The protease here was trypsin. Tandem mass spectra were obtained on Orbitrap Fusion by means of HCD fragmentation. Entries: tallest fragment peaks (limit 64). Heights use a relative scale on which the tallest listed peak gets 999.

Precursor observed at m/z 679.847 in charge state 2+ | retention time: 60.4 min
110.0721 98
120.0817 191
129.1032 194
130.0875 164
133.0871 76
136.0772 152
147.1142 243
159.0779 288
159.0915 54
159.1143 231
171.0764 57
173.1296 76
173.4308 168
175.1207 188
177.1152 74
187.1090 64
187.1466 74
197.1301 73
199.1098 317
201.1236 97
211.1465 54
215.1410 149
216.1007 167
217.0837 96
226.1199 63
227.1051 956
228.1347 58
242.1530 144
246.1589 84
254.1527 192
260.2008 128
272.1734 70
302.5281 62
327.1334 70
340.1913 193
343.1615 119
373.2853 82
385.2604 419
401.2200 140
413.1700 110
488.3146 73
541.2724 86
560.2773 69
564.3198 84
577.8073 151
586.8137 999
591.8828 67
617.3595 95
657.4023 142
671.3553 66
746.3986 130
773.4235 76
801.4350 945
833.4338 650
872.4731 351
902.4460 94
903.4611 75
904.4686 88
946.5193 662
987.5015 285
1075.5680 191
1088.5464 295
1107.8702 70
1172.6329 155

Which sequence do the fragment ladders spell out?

Precursor record: m/z 679.847 | charge 2+ | neutral mass 1357.679 Da.

The y-ion series, read from the C-terminus, with a start of 19.018 (water plus a proton):
y1 147.1142: +128.0964 = K
y2 260.2008: +113.0866 = L/I
y3 373.2853: +113.0845 = L/I
y4 488.3146: +115.0293 = D
y5 617.3595: +129.0449 = E
y6 746.3986: +129.0391 = E
y7 833.4338: +87.0352 = S
y8 946.5193: +113.0855 = L/I
y9 1075.5680: +129.0487 = E
y10 1172.6329: +97.0649 = P
Delta (MH+ - last y): 186.05 = maybe A + D, or E + G; order not shown

Combined: <gap 186.05>PELSEEDLLK. These steps give only the mass of each gap. Read L as L or I.

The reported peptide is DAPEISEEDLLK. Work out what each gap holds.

DA weighs 186.064, for the gap of 186.05.
The peptide's calculated mass is 1357.661 Da.

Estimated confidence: 99%
Fragment ions:
586.81 → y10 2+
946.52 → y8
833.43 → y7
159.08 → a2
147.11 → y1
129.10 → y1-H2O
340.19 → int(PEI)
1075.57 → y9
130.09 → y1-NH3
1172.63 → y10
577.81 → y10-H2O 2+
746.40 → y6
260.20 → y2
413.17 → b4
617.36 → y5
373.29 → y3
488.31 → y4